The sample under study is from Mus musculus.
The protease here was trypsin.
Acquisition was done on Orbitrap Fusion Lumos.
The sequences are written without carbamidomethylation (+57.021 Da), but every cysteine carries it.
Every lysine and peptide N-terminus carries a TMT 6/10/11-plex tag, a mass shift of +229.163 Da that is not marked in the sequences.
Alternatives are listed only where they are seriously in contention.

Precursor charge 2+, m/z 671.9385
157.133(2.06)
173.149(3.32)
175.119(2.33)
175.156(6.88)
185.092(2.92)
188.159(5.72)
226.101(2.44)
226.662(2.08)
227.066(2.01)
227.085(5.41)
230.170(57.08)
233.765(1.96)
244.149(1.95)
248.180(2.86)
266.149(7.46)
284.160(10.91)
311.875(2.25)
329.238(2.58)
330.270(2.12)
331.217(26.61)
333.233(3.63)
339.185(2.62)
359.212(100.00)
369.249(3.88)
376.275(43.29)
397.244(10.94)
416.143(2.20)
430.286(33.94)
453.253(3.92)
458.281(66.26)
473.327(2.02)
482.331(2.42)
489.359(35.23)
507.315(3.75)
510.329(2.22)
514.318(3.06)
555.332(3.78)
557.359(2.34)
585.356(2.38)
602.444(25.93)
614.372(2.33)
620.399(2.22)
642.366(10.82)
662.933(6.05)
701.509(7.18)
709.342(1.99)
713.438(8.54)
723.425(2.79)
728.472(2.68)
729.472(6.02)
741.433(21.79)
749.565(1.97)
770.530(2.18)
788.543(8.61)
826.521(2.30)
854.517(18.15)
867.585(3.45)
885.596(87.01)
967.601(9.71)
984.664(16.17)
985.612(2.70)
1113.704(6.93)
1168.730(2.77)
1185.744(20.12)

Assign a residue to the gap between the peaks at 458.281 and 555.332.
A residue mass of 97.053, that of proline (P), matches the observed gap of 97.051.

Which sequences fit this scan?
1. EVPSVILK	99%

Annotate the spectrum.
376.275 y1, 489.359 y2, 602.444 y3, 701.509 y4, 788.543 y5, 885.596 y6, 984.664 y7, 359.212 b1, 458.281 b2, 555.332 b3, 642.366 b4, 741.433 b5, 854.517 b6, 967.601 b7, 770.530 y5-H2O, 867.585 y6-H2O, 723.425 b5-H2O, 331.217 a1, 430.286 a2, 614.372 a4, 713.438 a5, 826.521 a6, 662.933 parent-H2O^2, 185.092 int. PS, 266.149 int. VPS-H2O, 284.160 int. VPS, 397.244 int. PSVI, 510.329 int. PSVIL, 230.170 whole tag

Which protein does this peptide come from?
Constitutive coactivator of PPAR-gamma-like protein 2 (Fam120c, Q8C3F2), residues 682 to 689.

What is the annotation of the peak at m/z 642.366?
The m/z 642.366 peak is b4, meaning the first 4 residues (EVPS), charge 1+.